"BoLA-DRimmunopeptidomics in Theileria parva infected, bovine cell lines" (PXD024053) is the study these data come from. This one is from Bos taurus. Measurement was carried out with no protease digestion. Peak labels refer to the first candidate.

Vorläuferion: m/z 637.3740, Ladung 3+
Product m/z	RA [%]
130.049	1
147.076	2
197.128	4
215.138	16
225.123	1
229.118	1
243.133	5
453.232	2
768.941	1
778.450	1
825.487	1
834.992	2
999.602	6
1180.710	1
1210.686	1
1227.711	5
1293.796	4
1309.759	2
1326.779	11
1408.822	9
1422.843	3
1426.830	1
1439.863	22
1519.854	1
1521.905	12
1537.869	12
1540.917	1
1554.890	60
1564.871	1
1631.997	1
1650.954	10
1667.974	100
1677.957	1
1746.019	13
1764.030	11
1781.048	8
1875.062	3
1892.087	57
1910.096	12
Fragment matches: y1+ 147.076; y8+ 999.602; y10+ 1227.711; y11+ 1326.779; y12+ 1439.863; y13+ 1554.890; y14+ 1667.974; y15+ 1781.048; b2+ 243.133; b15+ 1764.030; y1-NH3+ 130.049; y7-H2O+ 825.487; y10-NH3+ 1210.686; y11-NH3+ 1309.759; y12-NH3+ 1422.843; y13-NH3+ 1537.869; y13-H2O++ 768.941; y14-NH3+ 1650.954; b2-H2O+ 225.123; b4-H2O+ 453.232; b15-H2O+ 1746.019; a2+ 215.138; parent+ 1910.096; int ID 229.118
Match: EIIDLVLDRIRKLADQ - low; ELIDLVLDRIRKLADQ - low
Leucine and isoleucine cannot be told apart here.
Observed mass: 1909.100 Da